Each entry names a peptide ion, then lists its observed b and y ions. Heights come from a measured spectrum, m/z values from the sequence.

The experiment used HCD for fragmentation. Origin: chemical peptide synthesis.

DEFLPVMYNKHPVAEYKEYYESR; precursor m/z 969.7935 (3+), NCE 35
> 175.119:8 <y1>
> 245.077:100 <b2>
> 262.151:12 <y2>
> 359.164:2 <y5^2+>
> 391.194:3 <y3>
> 392.145:41 <b3>
> 505.229:2 <b4>
> 554.257:4 <y4>
> 669.304:2 <y10^2+>
> 717.320:8 <y5>
> 767.365:6 <y12^2+>
> 835.894:3 <y13^2+>
> 846.363:7 <y6>
> 956.963:2 <y15^2+>
> 974.458:4 <y7>
> 1038.495:4 <y16^2+>
> 1104.015:4 <y17^2+>
> 1137.521:5 <y8>
> 1153.549:2 <y18^2+>
> 1202.076:16 <y19^2+>
> 1266.564:3 <y9>
> 1337.601:3 <y10>
> 1533.722:11 <y12>
> 1670.781:1 <y13>

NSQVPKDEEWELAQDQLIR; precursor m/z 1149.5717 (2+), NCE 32
> 175.119:14 <y1>
> 202.082:8 <b2>
> 288.203:3 <y2>
> 330.141:100 <b3>
> 401.287:5 <y3>
> 429.209:27 <b4>
> 529.346:32 <y4>
> 644.373:10 <y5>
> 769.384:5 <b7>
> 772.431:16 <y6>
> 843.468:25 <y7>
> 886.944:6 <y14^2+>
> 898.427:3 <b8>
> 935.471:80 <y15^2+>
> 949.432:1 <b16^2+>
> 956.552:25 <y8>
> 985.005:9 <y16^2+>
> 1027.469:13 <b9>
> 1085.595:22 <y9>
> 1092.550:3 <y18^2+>
> 1271.674:22 <y10>
> 1342.591:4 <b11>
> 1400.717:13 <y11>
> 1455.675:1 <b12>
> 1526.712:1 <b13>
> 1529.759:13 <y12>
> 1644.786:17 <y13>
> 1769.798:1 <b15>
> 1772.881:5 <y14>
> 1869.934:69 <y15>
> 1969.003:4 <y16>

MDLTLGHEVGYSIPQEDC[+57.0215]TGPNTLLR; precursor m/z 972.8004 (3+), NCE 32
> 175.119:25 <y1>
> 247.075:12 <b2>
> 288.203:16 <y2>
> 360.159:5 <b3>
> 401.287:12 <y3>
> 502.335:7 <y4>
> 713.430:38 <y6>
> 750.859:100 <y13^2+>
> 768.371:28 <b7>
> 770.452:82 <y7>
> 871.500:38 <y8>
> 897.413:48 <b8>
> 996.482:47 <b9>
> 1031.530:64 <y9>
> 1053.503:31 <b10>
> 1146.557:56 <y10>
> 1216.567:31 <b11>
> 1275.600:74 <y11>
> 1303.599:29 <b12>
> 1403.658:18 <y12>
> 1416.683:13 <b13>
> 1500.711:88 <y13>

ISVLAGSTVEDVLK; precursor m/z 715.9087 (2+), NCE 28
> 147.113:8 <y1>
> 201.123:45 <b2>
> 260.197:11 <y2>
> 300.192:94 <b3>
> 359.265:8 <y3>
> 402.229:1 <y7^2+>
> 413.276:24 <b4>
> 445.745:1 <y8^2+>
> 474.292:10 <y4>
> 484.313:10 <b5>
> 509.774:2 <y10^2+>
> 541.334:2 <b6>
> 566.316:8 <y11^2+>
> 603.335:10 <y5>
> 615.851:5 <y12^2+>
> 628.366:1 <b7>
> 659.367:1 <y13^2+>
> 702.403:9 <y6>
> 729.414:1 <b8>
> 803.451:12 <y7>
> 828.483:1 <b9>
> 890.483:18 <y8>
> 947.504:100 <y9>
> 957.525:1 <b10>
> 1018.542:90 <y10>
> 1072.552:1 <b11>
> 1131.626:43 <y11>
> 1171.620:1 <b12>
> 1230.694:8 <y12>
> 1317.726:6 <y13>

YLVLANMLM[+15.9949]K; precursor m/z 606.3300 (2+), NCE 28
> 147.113:4 <y1>
> 277.155:100 <b2>
> 294.148:9 <y2>
> 362.180:1 <y6^2+>
> 376.223:30 <b3>
> 407.232:6 <y3>
> 418.722:2 <y7^2+>
> 468.256:6 <y8^2+>
> 489.307:3 <b4>
> 524.798:1 <y9^2+>
> 538.273:5 <y4>
> 560.344:2 <b5>
> 652.316:17 <y5>
> 674.387:1 <b6>
> 723.353:50 <y6>
> 805.428:1 <b7>
> 836.437:62 <y7>
> 935.505:71 <y8>
> 1048.589:5 <y9>
> 1065.547:1 <b9>

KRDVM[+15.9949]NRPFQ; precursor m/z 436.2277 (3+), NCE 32
> 147.076:100 <y1>
> 200.619:15 <b3^2+>
> 250.153:2 <b4^2+>
> 285.203:8 <b2>
> 294.145:17 <y2>
> 391.198:17 <y3>
> 400.230:56 <b3>
> 458.743:45 <b7^2+>
> 499.299:9 <b4>
> 507.269:15 <b8^2+>
> 547.299:16 <y4>
> 580.803:75 <b9^2+>
> 646.334:6 <b5>
> 661.342:54 <y5>
> 760.377:5 <b6>
> 808.377:6 <y6>

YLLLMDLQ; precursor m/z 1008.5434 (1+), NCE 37
> 147.076:17 <y1>
> 260.160:7 <y2>
> 277.155:100 <b2>
> 390.239:26 <b3>
> 503.323:2 <b4>

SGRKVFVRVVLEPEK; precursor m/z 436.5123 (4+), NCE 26
> 147.113:30 <y1>
> 187.108:10 <y3^2+>
> 215.132:2 <b4^2+>
> 264.666:17 <b5^2+>
> 276.155:3 <y2>
> 338.200:4 <b6^2+>
> 343.882:1 <b9^3+>
> 373.208:45 <y3>
> 376.905:16 <b10^3+>
> 414.600:19 <b11^3+>
> 429.257:20 <b4>
> 438.931:4 <y11^3+>
> 457.614:46 <b12^3+>
> 465.785:2 <b8^2+>
> 485.290:2 <y8^2+>
> 489.965:7 <b13^3+>
> 502.251:6 <y4>
> 515.319:4 <b9^2+>
> 528.325:4 <b5>
> 532.979:5 <b14^3+>
> 534.824:15 <y9^2+>
> 552.670:9 <y14^3+>
> 564.854:29 <b10^2+>
> 608.358:46 <y10^2+>
> 615.335:4 <y5>
> 621.396:51 <b11^2+>
> 657.893:4 <y11^2+>
> 685.917:100 <b12^2+>

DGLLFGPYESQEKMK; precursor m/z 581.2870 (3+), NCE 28
> 147.113:4 <y1>
> 173.056:6 <b2>
> 278.153:5 <y2>
> 286.140:47 <b3>
> 375.694:1 <y6^2+>
> 399.224:7 <b4>
> 406.248:3 <y3>
> 521.747:2 <y8^2+>
> 535.291:2 <y4>
> 546.292:1 <b5>
> 570.274:43 <y9^2+>
> 598.784:85 <y10^2+>
> 672.319:100 <y11^2+>
> 728.861:61 <y12^2+>
> 750.381:12 <y6>
> 785.403:3 <y13^2+>
> 813.913:1 <y14^2+>
> 863.430:1 <b8>
> 879.424:9 <y7>
> 1042.487:6 <y8>
> 1139.540:4 <y9>
> 1196.562:7 <y10>
> 1343.630:1 <y11>